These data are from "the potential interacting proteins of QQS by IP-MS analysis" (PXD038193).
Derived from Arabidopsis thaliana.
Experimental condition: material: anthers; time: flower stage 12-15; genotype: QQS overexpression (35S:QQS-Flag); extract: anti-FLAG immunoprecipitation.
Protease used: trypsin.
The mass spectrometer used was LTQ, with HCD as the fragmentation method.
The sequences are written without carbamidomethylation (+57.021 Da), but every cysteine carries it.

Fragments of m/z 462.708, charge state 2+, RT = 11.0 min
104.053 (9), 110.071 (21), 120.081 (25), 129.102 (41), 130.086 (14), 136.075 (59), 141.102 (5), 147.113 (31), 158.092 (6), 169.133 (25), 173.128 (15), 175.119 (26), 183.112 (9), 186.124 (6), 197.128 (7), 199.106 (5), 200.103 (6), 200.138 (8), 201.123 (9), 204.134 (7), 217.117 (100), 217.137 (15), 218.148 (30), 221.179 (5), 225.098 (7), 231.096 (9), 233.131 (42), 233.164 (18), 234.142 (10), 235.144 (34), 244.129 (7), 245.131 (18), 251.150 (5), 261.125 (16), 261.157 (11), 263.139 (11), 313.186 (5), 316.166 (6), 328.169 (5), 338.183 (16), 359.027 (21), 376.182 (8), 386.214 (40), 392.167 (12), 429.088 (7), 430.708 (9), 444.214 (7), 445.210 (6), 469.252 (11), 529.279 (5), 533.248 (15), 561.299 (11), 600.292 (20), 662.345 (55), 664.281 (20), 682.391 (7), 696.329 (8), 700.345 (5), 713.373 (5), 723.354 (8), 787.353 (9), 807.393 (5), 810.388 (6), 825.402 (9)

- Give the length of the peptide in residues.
  The peptide is 8 residues long.

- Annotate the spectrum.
  175.119 (y1); 386.214 (y4); 533.248 (y5); 664.281 (y6); 261.125 (b2); 392.167 (b3); 158.092 (y1-NH3); 469.252 (y5-CH4SO); 600.292 (y6-CH4SO); 713.373 (y7-CH4SO); 197.128 (b2-CH4SO); 328.169 (b3-CH4SO); 233.131 (a2); 430.708 (p-CH4SO^2); 104.053 (imm. M)

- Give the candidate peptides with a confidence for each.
  M[+15.9949]LMM[+15.9949]PGGR
Conf.: high, 95%
Close rivals: none found